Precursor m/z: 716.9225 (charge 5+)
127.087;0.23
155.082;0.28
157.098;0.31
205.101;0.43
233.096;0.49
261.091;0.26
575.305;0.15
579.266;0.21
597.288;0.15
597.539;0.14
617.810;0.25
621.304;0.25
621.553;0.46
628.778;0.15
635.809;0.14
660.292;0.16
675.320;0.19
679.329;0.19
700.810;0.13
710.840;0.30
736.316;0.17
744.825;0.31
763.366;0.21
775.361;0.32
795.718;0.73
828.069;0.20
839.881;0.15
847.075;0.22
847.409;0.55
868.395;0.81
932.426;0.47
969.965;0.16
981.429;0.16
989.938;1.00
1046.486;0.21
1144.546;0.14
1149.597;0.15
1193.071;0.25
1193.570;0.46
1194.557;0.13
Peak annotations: 205.101 [a2]; 233.096 [b2]; 575.305 [y4-H2O]; 579.266 [y15+++]; 617.810 [y10++]; 660.292 [y18+++]; 675.320 [y11++]; 710.840 [y12++]; 736.316 [b13-NH3++]; 744.825 [b13++]; 775.361 [y13++]; 839.881 [y14++]; 868.395 [y15++]; 932.426 [y17++]; 981.429 [y18-NH3++]; 989.938 [y18++]; 1046.486 [y19++]
ID: TMTNERPEENTNAIDGAGEEADFHQASADFRR with an M+1 precursor [fairly confident, 85%] or anything else [doubtful, 15%]
Molecular formula: C146H223N47O57S
Backbone bonds with an ion: 10 of 31
Species: Homo sapiens
Order not shown by the fragments: T1-M2, T3-A13, G16-A17, F23-R32

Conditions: Species: Homo sapiens. Cleavage enzyme: trypsin. Fragmentation method: HCD.